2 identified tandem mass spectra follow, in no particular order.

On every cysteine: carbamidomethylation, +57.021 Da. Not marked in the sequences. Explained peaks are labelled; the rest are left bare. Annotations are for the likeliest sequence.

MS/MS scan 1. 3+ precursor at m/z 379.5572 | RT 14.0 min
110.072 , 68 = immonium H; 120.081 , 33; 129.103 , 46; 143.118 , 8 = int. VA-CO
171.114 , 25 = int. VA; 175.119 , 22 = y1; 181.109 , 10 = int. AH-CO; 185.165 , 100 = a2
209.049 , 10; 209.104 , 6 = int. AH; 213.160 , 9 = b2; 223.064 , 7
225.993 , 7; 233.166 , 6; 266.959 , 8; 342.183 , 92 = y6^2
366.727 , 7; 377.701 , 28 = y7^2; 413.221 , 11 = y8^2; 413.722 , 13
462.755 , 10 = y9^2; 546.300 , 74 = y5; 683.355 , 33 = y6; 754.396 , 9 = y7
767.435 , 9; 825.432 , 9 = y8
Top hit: VIVAAHGNSLR
Estimated probability: 0.99
Close rivals: n/a

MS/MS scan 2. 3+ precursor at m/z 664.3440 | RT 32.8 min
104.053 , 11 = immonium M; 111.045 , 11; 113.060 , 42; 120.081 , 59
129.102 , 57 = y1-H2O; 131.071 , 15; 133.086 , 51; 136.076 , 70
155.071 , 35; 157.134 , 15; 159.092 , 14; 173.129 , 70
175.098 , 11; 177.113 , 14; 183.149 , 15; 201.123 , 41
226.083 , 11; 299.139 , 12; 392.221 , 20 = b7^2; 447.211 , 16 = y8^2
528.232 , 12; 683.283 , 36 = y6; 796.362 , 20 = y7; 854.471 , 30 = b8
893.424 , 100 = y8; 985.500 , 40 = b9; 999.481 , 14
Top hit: KDLALNQAMIPLGSCTMK
Estimated probability: 0.90
Close rivals: n/a

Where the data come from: Digestion was done with trypsin. Spectra from Q Exactive, fragmentation method HCD.